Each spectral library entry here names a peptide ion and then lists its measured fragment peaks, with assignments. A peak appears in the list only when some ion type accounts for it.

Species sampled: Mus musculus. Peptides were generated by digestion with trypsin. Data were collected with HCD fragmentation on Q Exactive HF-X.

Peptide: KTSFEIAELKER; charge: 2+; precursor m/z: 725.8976
175.119;999 (y1),
212.140;204 (b2-H2O),
230.150;255 (b2),
304.163;134 (y2),
317.183;79 (b3),
364.151;105 (internal SFE),
432.261;164 (y3),
464.253;87 (b4),
465.198;126 (internal TSFE),
545.343;304 (y4),
567.814;78 (y9(2+)),
593.294;191 (b5),
611.332;239 (y10(2+)),
661.854;293 (y11(2+)),
662.359;382 (y11(2+) M+1),
674.387;268 (y5),
745.422;971 (y6),
858.507;682 (y7),
987.551;516 (y8),
1134.617;392 (y9),
1204.630;73 (y10-NH3),
1221.649;873 (y10),
1304.698;101 (y11-H2O),
1305.680;91 (y11-NH3),
1322.700;660 (y11)
Est. probability: 0.99

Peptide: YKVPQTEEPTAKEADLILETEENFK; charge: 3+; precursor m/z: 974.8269
226.119;160 (internal PQ),
292.165;741 (b2),
327.167;78 (internal PQT),
373.224;176 (b3-H2O),
374.206;66 (b3-NH3),
391.234;938 (b3),
408.226;100 (y3),
456.211;63 (internal PQTE),
537.267;99 (y4),
585.250;176 (internal PQTEE),
666.309;63 (y5),
767.356;220 (y6),
844.422;76 (b15(2+)),
896.399;292 (y7),
957.489;132 (b17(2+)),
1009.482;517 (y8),
1122.565;266 (y9),
1154.077;91 (y20(2+)),
1235.648;192 (y10),
1258.123;174 (b22(2+)),
1266.622;999 (y22(2+)),
1316.160;208 (y23(2+)),
1350.666;137 (y11),
1421.717;145 (y12),
1550.761;129 (y13),
1678.864;42 (y14),
1948.001;138 (y17)
Est. probability: 0.99